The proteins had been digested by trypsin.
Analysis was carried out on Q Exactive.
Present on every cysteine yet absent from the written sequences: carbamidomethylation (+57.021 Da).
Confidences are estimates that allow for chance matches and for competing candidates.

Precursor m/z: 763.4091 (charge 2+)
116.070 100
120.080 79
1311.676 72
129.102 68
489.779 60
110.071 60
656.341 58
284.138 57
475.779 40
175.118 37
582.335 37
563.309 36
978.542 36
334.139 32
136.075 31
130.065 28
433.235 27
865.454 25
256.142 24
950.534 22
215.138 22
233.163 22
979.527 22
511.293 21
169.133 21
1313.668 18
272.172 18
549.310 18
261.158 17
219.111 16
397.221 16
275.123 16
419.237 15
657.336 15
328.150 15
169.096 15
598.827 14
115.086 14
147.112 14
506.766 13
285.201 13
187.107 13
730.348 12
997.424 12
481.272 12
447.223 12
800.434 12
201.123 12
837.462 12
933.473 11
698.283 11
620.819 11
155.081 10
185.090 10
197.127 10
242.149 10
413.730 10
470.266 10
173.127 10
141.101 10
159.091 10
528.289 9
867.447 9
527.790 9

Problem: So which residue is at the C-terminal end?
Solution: Proline, symbol P.

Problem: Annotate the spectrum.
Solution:
ion	m/z
y1 +P	116.070
y2 +V	215.138
b2 +RK	285.201
b4 +PE	511.293
b5 +A	582.335
b7 +PW	865.454
b7++	433.235
b8 +L	978.542
b8++	489.779
b9++ +F	563.309
b10++ +A	598.827
b11 +D	1311.676
b11++	656.341
y2-H2O	197.127
b8-NH3++	481.272
a7	837.462
AP-CO internal	141.101
AP internal	169.096
FA internal	219.111
LF-CO internal	233.163
PW-CO internal	256.142
LF internal	261.158
PW internal	284.138
FAD internal	334.139
PWL internal	397.221
LFAD internal	447.223
PWLFAD internal	730.348
immonium F	120.080
immonium W	159.091

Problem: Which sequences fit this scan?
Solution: RKPEAPWLFADVP
How sure: near certain, 99%
Close rivals: none